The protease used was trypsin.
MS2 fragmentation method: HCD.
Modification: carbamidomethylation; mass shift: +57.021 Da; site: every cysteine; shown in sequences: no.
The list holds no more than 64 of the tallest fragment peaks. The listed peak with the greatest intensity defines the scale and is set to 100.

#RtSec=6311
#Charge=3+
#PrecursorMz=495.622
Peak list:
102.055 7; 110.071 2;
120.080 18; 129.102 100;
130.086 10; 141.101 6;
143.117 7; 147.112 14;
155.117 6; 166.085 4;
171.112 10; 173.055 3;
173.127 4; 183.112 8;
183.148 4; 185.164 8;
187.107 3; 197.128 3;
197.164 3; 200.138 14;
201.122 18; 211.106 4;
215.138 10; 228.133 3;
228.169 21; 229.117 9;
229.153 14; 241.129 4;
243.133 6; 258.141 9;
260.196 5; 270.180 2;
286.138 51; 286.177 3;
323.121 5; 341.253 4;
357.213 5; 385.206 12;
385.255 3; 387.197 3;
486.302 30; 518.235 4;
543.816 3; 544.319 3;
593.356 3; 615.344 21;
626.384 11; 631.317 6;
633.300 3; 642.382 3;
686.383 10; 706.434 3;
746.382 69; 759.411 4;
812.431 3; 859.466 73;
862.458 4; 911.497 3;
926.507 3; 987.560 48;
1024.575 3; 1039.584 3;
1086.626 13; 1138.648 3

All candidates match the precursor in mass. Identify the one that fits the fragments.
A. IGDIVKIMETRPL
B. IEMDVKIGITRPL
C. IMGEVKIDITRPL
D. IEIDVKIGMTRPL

Select A (IGDIVKIMETRPL). The number of matched b and y ions is 13 for A, 5 for B, 4 for C and 5 for D.

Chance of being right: 99%
Assignments: 229.15: y2 | 385.26: y3 | 486.30: y4 | 615.34: y5 | 746.38: y6 | 859.47: y7 | 987.56: y8 | 1086.63: y9 | 543.82: y9^2+ | 686.38: y12^2+ | 171.11: b2 | 286.14: b3 | 626.38: b6 | 143.12: a2 | 258.14: a3 | 173.06: int(GD) | 201.12: int(DI-CO) | 228.17: int(VK) | 229.12: int(DI) | 341.25: int(IVK) | 385.21: int(GDIV) | 387.20: int(ETR) | 518.24: int(METR) | 102.06: imm. E | 544.32: y9^2+ M+1